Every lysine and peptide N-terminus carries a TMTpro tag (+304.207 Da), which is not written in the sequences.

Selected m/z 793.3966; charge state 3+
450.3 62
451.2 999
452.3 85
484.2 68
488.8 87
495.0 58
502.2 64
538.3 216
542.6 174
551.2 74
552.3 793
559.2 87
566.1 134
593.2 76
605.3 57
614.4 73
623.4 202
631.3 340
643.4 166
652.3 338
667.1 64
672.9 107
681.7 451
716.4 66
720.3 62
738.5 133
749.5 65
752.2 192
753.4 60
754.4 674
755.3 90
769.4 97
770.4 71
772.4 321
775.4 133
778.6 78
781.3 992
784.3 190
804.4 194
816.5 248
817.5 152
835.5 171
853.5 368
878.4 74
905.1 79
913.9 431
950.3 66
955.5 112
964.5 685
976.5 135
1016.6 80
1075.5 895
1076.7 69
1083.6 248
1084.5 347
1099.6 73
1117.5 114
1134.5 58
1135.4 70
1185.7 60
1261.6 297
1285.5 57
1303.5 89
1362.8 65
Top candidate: NDNGVDGVWTYDDATK
How sure: near certain
Formula: C91[13C]14H158N22[15N]4O36; Calculated monoisotopic mass: 2377.1683 Da; Error: -0.1 ppm; Explained intensity: 65%; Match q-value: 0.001; Peptide ends: one end was not made by the enzyme
Peaks accounted for:
- 451.2: y1 +K
- 552.3: y2 +T
- 623.4: y3 +A
- 738.5: y4 +D
- 853.5: y5 +D
- 1016.6: y6 +Y
- 1117.5: y7 +T
- 1303.5: y8 +W
- 652.3: y8++
- 804.4: b5
- 976.5: b7 +DG
- 488.8: b7++
- 1075.5: b8 +V
- 538.3: b8++
- 1261.6: b9 +W
- 631.3: b9++
- 681.7: b10++ +T
- 878.4: b13++ +YDD
- 913.9: b14++ +A
- 964.5: b15++ +T
- 605.3: y3-H2O
- 720.3: y4-H2O
- 835.5: y5-H2O
- 1099.6: y7-H2O
- 643.4: y8-H2O++
- 672.9: b10-H2O++
- 754.4: b11-H2O++
- 905.1: b14-H2O++
- 955.5: b15-H2O++
- 452.3: y1 isotope
- 1076.7: b8 isotope

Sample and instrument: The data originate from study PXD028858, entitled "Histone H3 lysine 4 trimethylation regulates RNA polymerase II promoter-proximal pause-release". Sample origin: Mus musculus. The sample: strain: E14 embryonic stem cells, DPY30-mAID; material: cells; extract: immunoprecipitate; mixed conditions: vehicle (DMSO) 0 h and auxin 8 h; anti-RNA polymerase II and IgG control pull-downs. Protease: trypsin. Instrument = Orbitrap Fusion Lumos; fragmentation = CID. MS2 resolution: low (0.5 m/z tolerance).